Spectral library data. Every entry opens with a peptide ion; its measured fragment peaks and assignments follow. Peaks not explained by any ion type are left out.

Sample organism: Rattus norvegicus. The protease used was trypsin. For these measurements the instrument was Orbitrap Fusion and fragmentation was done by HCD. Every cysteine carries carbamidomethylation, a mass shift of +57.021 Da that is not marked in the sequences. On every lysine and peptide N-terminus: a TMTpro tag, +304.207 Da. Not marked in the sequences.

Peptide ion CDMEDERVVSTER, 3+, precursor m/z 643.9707
157.11 (6) (y1-H2O)
158.09 (19) (y1-NH3)
175.12 (100) (y1)
217.08 (4) (int(ED-CO))
231.10 (4) (int(TE))
245.08 (4) (int(ED))
286.15 (12) (y2-H2O)
287.14 (6) (y2-NH3)
304.16 (8) (y2)
305.21 (5) (intact tag)
405.21 (9) (y3)
415.23 (5) (y7-NH3 2+)
423.74 (27) (y7 2+)
465.25 (10) (b1)
479.26 (18) (y8-H2O 2+)
488.27 (98) (y8 2+)
492.24 (37) (y4)
545.78 (7) (y9 2+)
574.28 (4) (y5-NH3)
580.27 (43) (b2)
591.31 (29) (y5)
672.37 (10) (y6-H2O)
675.82 (19) (y11 2+)
690.38 (30) (y6)
711.31 (11) (b3)
829.45 (6) (y7-NH3)
840.36 (9) (b4)
955.38 (31) (b5)
958.50 (4) (y8-NH3)
975.52 (4) (y8)
1073.52 (6) (y9-NH3)
ID confidence: confident

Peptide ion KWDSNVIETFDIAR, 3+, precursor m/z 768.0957
120.08 (11) (imm(F))
158.09 (13) (y1-NH3)
175.12 (76) (y1)
185.13 (4) (int(IA))
229.13 (7) (y2-NH3)
246.16 (10) (y2)
263.10 (4) (int(FD))
305.21 (19) (intact tag)
342.21 (4) (y3-NH3)
359.24 (100) (y3)
364.15 (7) (int(TFD))
369.26 (13) (b1 2+)
457.24 (4) (y4-NH3)
474.27 (9) (y4)
519.82 (30) (b3 2+)
563.33 (5) (b4 2+)
620.35 (36) (b5 2+)
621.33 (5) (y5)
669.89 (28) (b6 2+)
722.38 (36) (y6)
726.43 (7) (b7 2+)
790.95 (6) (b8 2+)
851.43 (14) (y7)
964.51 (20) (y8)
1063.58 (9) (y9)
1177.62 (6) (y10)
1264.65 (46) (y11)
1379.68 (10) (y12)
1565.76 (15) (y13)
ID confidence: confident

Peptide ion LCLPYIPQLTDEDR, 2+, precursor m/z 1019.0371
158.09 (11) (y1-NH3)
175.12 (70) (y1)
226.12 (26) (int(PQ))
233.13 (9) (int(PY-CO))
261.12 (10) (int(PY))
273.12 (6) (y2-NH3)
290.15 (27) (y2)
305.21 (36) (intact tag)
339.20 (16) (int(IPQ))
374.21 (8) (int(LPY))
390.30 (44) (a1)
401.18 (8) (y3-H2O)
418.30 (94) (b1)
419.19 (58) (y3)
440.25 (5) (int(PQLT))
517.19 (5) (y4-NH3)
534.22 (8) (y4)
550.34 (31) (a2)
555.28 (12) (int(PQLTD))
578.33 (100) (b2)
635.26 (7) (y5)
663.42 (32) (a3)
684.32 (4) (int(PQLTDE))
691.41 (55) (b3)
748.35 (8) (y6)
788.47 (4) (b4)
923.54 (11) (a5)
951.53 (28) (b5)
955.45 (5) (y8-H2O)
956.43 (6) (y8-NH3)
973.46 (55) (y8)
1036.62 (4) (a6)
1064.61 (10) (b6)
1086.55 (7) (y9)
1249.61 (4) (y10)
1346.66 (58) (y11)
1459.75 (9) (y12)
1602.75 (5) (y13-NH3)
1619.78 (19) (y13)
ID confidence: confident